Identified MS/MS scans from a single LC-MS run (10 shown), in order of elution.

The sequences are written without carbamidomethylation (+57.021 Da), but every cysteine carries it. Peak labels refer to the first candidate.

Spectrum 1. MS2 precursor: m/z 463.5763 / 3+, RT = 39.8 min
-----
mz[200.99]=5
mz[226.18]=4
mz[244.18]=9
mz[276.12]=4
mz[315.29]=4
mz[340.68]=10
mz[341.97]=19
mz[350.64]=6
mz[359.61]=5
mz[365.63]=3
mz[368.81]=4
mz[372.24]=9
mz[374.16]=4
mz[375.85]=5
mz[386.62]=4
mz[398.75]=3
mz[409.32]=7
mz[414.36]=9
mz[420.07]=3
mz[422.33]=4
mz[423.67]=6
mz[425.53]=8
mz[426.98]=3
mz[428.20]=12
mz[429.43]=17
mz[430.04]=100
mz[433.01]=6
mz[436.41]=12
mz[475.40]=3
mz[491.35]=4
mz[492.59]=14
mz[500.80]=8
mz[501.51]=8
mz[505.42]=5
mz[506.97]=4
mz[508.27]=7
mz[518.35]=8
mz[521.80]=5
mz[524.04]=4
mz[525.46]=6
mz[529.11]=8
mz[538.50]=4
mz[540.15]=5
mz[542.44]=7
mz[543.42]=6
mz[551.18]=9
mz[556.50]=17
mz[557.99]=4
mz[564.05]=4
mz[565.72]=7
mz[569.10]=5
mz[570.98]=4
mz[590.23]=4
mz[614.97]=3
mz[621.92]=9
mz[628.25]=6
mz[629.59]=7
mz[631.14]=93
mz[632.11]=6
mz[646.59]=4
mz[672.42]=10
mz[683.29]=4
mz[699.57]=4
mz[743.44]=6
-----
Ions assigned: y2 (244.18); y3 (315.29); y4 (414.36); y6 (672.42); y7 (743.44); y8 2+ (436.41); y11 2+ (631.14); b4 (518.35); y10-H2O 2+ (556.50); y7 2+ or b3-NH3 (372.24); b11 2+ or y11-H2O 2+ (621.92)
Suggested sequence: KMEEKAEEVAPK [0.99]

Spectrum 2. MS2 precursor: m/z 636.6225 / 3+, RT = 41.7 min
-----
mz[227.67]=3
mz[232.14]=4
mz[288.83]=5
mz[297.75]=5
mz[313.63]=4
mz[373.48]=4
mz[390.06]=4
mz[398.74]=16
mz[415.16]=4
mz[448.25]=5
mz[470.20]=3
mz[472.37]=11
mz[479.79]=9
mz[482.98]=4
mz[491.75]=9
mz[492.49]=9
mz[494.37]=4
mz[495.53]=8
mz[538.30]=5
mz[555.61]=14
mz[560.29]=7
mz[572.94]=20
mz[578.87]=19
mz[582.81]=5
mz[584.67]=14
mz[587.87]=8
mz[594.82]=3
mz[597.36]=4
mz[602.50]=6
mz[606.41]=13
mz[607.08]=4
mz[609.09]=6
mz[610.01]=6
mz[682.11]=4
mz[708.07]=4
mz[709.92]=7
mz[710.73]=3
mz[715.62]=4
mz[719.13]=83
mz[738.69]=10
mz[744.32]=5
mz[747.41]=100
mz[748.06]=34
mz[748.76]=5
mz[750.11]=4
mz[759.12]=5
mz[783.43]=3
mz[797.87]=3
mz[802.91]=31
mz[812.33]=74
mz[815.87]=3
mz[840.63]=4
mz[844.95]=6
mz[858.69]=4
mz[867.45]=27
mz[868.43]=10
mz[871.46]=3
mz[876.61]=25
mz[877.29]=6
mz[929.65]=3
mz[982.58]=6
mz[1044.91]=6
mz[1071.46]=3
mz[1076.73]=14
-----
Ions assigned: y2 (232.14); y4 (448.25); y10 (982.58); y10 2+ (491.75); y11 2+ (555.61); y12 2+ (606.41); y14 2+ (719.13); y14 3+ (479.79); y15 2+ (747.41); y16 2+ (812.33); y17 2+ (876.61); y17 3+ (584.67); b4 (415.16); b5 (472.37); b10 2+ (492.49); y16-H2O 2+ (802.91); y8 2+ or y12-H2O 3+ (398.74); b18 2+ or y17-H2O 2+ (867.45)
Suggested sequence: GVEEGPQTQGEGPGHSEGR [0.99]

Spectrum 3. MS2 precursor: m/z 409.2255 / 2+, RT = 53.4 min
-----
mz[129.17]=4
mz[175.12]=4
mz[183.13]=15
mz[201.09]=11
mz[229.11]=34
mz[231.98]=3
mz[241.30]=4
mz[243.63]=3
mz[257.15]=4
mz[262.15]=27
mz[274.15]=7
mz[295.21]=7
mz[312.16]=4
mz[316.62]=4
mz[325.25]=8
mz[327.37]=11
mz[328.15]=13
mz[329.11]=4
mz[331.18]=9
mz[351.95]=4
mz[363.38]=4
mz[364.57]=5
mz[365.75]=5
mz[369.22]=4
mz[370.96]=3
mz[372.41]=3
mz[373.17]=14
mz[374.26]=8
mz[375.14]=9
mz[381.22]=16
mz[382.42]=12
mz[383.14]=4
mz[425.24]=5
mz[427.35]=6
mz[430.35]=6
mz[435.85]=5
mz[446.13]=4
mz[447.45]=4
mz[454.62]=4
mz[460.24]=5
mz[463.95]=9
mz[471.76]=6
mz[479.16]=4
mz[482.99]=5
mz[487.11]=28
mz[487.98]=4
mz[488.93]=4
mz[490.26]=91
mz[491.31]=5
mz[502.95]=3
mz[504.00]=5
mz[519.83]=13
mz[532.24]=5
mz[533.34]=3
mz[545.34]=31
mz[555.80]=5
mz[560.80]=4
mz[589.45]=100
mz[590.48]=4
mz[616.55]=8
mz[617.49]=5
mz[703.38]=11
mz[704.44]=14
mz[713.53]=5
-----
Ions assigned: y1 (175.12); y2 (262.15); y4 (490.26); y5 (589.45); y6 (704.44); b2 (229.11); b3 (328.15); b4 (427.35); y3-H2O (373.17); a2 (201.09); y4 iso1 (491.31); y5 iso1 (590.48)
Suggested sequence: LDVVESR [0.99]

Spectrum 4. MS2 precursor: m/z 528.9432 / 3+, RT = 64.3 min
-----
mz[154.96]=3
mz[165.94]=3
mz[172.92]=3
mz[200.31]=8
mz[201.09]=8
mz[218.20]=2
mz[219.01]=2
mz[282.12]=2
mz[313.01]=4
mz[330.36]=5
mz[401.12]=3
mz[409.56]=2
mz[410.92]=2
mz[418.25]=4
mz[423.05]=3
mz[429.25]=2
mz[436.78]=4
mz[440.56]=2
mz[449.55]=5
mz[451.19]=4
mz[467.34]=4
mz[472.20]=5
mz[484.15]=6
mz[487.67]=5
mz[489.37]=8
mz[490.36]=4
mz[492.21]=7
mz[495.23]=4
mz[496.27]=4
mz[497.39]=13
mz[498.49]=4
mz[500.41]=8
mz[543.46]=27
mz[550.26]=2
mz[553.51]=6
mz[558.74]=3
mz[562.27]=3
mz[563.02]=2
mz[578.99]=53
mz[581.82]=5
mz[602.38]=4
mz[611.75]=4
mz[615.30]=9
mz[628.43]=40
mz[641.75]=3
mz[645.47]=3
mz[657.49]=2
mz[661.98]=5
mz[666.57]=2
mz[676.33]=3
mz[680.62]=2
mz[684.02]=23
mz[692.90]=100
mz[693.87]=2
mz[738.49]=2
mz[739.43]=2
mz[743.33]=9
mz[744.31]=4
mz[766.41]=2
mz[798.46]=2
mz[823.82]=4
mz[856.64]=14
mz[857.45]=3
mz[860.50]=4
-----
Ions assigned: y2 (218.20); y4 (418.25); y5 (489.37); y6 (602.38); y8 (860.50); y10 2+ (543.46); y11 2+ (578.99); y12 2+ (628.43); y13 2+ (692.90); b2 (201.09); b4 (429.25); b5 (500.41); y2-H2O (200.31); y13-H2O 2+ (684.02)
Suggested sequence: AEEVAPKEELAAEAK [0.99]

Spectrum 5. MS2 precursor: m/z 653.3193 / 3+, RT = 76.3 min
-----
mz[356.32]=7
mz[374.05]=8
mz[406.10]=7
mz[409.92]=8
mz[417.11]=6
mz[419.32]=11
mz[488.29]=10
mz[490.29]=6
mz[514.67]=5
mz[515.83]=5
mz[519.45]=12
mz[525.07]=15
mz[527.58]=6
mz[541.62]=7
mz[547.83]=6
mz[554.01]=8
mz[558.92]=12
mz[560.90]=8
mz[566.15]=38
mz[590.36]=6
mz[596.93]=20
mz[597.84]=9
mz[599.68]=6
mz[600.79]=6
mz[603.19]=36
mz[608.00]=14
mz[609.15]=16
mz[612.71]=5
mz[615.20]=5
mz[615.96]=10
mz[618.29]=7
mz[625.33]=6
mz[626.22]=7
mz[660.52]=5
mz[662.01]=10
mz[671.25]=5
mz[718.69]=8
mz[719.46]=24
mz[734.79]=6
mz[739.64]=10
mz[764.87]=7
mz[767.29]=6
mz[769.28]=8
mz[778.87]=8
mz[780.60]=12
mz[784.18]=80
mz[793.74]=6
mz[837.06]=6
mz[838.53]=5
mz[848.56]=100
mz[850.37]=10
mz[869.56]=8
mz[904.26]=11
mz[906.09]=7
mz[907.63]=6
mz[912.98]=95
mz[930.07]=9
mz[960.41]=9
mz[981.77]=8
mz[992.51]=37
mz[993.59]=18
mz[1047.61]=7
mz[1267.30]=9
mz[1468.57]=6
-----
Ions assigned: y8 (992.51); y10 2+ (596.93); y16 3+ (615.96); b10 2+ (519.45); b12 2+ (662.01); b13 2+ (719.46); b14 2+ (784.18); b15 2+ (848.56); b15 3+ (566.15); b16 2+ (912.98); b16 3+ (609.15); y3-H2O (374.05); y5-H2O (618.29); b16-H2O 3+ (603.19); y15-NH3 2+ or y15-H2O 2+ (850.37); y7-NH3 or b16-H2O 2+ (904.26); y8 iso1 (993.59)
Suggested sequence: IQDKLPAVTAREDEEED [0.99]

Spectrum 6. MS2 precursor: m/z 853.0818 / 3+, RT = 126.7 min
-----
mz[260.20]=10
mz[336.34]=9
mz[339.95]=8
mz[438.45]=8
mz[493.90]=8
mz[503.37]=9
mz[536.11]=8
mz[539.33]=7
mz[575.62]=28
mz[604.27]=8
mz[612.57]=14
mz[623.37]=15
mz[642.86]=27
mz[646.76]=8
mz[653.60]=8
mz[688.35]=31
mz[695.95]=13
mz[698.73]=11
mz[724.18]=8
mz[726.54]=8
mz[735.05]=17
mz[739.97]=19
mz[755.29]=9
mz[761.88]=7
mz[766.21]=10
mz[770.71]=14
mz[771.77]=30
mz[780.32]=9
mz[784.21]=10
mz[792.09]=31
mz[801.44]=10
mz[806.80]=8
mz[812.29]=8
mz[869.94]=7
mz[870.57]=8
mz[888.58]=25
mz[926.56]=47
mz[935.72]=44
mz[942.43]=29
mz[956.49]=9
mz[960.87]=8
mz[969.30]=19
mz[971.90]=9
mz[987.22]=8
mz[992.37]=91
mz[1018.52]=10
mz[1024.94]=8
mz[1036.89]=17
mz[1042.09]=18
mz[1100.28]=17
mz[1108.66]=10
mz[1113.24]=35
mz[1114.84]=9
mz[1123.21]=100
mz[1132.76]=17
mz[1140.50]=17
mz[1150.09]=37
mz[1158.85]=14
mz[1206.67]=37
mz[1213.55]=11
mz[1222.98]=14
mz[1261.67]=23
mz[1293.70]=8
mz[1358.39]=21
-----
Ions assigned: y2 (260.20); y6 (688.35); y7 (801.44); y8 (888.58); y10 (1132.76); y11 (1261.67); y12 2+ (695.95); y21 2+ (1123.21); b7 (724.18); b15 2+ (770.71); b18 2+ (935.72); b19 2+ (992.37); b21 2+ (1100.28); b15-H2O 2+ (761.88); b17-H2O 2+ (869.94); b18-H2O 2+ (926.56); b22-H2O 2+ (1140.50); y8-H2O or b17-NH3 2+ (870.57)
Suggested sequence: KAIPPGCGDAAEEEDESILDTVIK [0.99]

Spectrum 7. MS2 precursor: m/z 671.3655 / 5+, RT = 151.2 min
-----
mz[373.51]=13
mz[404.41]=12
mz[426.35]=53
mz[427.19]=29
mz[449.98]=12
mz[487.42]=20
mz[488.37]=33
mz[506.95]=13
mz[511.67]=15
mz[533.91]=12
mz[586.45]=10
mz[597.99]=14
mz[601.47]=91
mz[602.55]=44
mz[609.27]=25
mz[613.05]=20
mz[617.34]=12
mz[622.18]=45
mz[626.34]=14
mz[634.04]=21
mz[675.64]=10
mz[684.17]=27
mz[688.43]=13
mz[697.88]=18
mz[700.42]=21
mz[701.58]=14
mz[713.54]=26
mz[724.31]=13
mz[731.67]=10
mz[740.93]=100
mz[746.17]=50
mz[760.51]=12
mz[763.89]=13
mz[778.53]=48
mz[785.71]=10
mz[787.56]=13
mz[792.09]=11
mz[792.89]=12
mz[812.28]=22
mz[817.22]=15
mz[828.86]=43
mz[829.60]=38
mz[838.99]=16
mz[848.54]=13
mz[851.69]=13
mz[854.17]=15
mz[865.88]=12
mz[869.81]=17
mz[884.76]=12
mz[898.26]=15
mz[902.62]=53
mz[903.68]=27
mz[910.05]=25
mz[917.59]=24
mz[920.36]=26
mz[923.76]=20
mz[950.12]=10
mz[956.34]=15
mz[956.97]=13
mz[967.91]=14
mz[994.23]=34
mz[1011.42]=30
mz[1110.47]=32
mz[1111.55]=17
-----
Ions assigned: y4 (487.42); y5 (586.45); y7 (760.51); y8 (920.36); b7 2+ (426.35); b15 2+ (854.17); b21 3+ (778.53); b27 3+ (994.23); y20 2+ or b20 2+ (1110.47)
Suggested sequence: LKDHMLIPVSNSELEKVDGLLTCSSVLINK [0.90]

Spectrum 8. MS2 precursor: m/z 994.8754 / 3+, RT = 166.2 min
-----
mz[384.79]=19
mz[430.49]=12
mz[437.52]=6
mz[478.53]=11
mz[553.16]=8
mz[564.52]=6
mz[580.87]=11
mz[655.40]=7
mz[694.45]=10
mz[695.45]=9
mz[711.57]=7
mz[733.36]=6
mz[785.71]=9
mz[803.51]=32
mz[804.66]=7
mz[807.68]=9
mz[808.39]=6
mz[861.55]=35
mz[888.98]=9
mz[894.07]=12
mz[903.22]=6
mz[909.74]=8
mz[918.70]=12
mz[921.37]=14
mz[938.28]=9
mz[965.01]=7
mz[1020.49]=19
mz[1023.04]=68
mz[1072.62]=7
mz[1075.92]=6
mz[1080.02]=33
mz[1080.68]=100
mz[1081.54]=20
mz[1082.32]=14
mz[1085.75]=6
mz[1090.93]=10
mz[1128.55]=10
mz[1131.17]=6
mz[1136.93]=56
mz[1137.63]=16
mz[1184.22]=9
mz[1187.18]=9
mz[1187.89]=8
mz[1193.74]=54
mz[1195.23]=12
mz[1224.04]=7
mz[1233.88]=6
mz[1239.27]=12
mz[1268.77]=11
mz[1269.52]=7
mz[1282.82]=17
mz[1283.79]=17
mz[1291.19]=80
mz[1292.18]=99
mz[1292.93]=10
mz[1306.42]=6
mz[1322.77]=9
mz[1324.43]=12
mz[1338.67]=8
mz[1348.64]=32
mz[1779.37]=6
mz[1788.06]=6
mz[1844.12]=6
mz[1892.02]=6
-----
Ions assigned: y4 (430.49); y7 (803.51); y8 (918.70); y10 (1187.89); y15 2+ (894.07); y18 2+ (1023.04); y19 2+ (1080.02); y20 2+ (1136.93); y23 2+ (1291.19); y23 3+ (861.55); b6 (711.57); b19 2+ (1090.93); y7-H2O (785.71); y21-H2O 2+ (1184.22); y22-H2O 2+ (1233.88); b6-NH3 (694.45); b7-NH3 (807.68); b12-H2O (1292.93); b17-NH3 (1892.02); y7 iso1 (804.66)
Suggested sequence: QCLPVLLDVGTNNEELLRDPLYIGLK [0.90]

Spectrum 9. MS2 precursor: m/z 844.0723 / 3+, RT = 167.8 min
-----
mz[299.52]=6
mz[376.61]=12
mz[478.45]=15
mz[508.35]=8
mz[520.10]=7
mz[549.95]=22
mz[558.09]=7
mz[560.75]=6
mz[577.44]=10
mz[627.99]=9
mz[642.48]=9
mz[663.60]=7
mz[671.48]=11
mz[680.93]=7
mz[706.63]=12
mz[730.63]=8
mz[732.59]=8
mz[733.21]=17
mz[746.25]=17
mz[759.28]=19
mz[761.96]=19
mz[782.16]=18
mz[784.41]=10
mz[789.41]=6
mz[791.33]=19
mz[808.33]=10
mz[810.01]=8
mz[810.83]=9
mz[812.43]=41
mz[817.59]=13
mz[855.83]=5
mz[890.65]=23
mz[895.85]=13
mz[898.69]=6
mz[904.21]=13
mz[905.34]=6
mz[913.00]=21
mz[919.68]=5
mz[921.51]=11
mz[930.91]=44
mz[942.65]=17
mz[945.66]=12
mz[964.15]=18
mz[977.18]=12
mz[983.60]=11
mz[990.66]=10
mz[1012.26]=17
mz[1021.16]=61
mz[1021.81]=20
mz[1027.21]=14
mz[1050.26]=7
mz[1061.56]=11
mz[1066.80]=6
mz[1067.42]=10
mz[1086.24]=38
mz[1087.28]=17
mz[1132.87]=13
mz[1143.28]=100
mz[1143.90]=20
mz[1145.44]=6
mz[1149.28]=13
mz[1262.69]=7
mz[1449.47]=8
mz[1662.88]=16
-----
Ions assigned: y9 (1067.42); y19 2+ (1027.21); b11 (1262.69); b14 2+ (732.59); b21 2+ (1149.28); y20-H2O 2+ (1061.56); b5-NH3 (558.09); b17-H2O 2+ or y17-H2O 2+ (904.21); y17 2+ or b17 2+ (913.00)
Suggested sequence: QFDSPMPSPFQGGSFTLPFDISK [0.90]

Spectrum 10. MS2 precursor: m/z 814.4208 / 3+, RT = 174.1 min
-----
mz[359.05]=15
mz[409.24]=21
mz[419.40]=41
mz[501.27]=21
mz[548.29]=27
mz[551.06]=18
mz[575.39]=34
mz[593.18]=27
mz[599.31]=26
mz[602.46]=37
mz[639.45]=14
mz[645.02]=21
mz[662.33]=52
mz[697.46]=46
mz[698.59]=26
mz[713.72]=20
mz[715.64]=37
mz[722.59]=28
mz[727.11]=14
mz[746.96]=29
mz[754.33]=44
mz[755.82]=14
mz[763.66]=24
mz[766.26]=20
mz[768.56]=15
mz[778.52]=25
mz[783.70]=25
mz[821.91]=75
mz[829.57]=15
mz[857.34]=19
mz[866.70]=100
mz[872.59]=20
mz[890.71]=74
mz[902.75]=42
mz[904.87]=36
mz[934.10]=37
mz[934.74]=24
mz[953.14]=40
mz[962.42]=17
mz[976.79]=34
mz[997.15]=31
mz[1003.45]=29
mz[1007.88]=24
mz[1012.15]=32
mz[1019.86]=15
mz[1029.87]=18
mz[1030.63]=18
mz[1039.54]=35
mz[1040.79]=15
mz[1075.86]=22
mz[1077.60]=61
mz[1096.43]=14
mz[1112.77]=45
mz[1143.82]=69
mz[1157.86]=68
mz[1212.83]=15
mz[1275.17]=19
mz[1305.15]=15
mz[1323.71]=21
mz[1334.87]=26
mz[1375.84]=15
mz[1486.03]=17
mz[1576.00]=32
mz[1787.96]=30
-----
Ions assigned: y3 (419.40); y5 (575.39); y6 (662.33); y8 (866.70); y9 (1029.87); y10 (1143.82); y15 2+ (821.91); y16 2+ (872.59); b6 (599.31); b15 (1576.00); b17 2+ (890.71); b18 2+ (934.10); b20 2+ (1012.15); b21 2+ (1077.60); b20-H2O 2+ (1003.45)
Suggested sequence: TVDIGIVTAEDALNYGFSGVMLR [0.90]

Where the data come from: Source species: Bos taurus. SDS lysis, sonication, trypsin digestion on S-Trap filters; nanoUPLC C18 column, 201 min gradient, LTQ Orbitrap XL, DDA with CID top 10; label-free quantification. Sample conditions: material: brain cortex; health: healthy; treatment: aged (16-24 years). Peptides were generated by digestion with trypsin. Fragmentation method: CID. Fragments were measured at unit resolution, so match them within 0.5 m/z.